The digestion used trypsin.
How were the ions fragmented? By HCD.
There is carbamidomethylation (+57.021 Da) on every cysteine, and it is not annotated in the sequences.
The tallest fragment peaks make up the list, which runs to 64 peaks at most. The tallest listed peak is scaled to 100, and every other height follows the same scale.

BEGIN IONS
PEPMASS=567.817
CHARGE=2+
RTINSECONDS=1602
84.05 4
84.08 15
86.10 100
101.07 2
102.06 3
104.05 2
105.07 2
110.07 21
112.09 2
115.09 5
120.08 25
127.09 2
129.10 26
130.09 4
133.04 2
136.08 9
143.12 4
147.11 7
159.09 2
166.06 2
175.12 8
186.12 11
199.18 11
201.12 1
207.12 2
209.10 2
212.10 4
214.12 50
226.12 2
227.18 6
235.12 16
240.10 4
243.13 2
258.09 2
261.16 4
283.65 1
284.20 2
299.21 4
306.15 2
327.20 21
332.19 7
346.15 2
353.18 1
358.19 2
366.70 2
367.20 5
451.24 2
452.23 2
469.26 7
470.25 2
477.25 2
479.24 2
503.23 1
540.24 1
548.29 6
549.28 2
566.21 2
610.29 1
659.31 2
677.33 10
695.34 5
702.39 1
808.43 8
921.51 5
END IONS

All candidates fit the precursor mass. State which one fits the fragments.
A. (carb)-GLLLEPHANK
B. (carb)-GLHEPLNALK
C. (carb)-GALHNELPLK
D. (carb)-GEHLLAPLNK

A ((carb)-GLLLEPHANK). b and y ions that find a matching peak: 10 for A, 3 for B, 1 for C and 2 for D.

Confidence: 0.99
Peak identities: imm L/I at 86.10, b2 at 214.12, y1-18 at 129.10, imm H at 110.07, b3 at 327.20, int. PH at 235.12, imm K-17 at 84.08, int. LL-28 at 199.18, a2 at 186.12, y6-18 at 677.33, y7 at 808.43, y3 at 332.19, y4 at 469.26, y1 at 147.11, int. LL at 227.18, y6 at 695.34, y8 at 921.51, y2 at 261.16, a3 at 299.21, imm E-18 at 84.05, y1-17 at 130.09, imm E at 102.06, int. PHA at 306.15, y5-17 at 549.28, int. PH-28 at 207.12, int. HA at 209.10, y4-17 at 452.23, int. LEPH at 477.25, y4-18 at 451.24, int. LE at 243.13, y5^2 at 283.65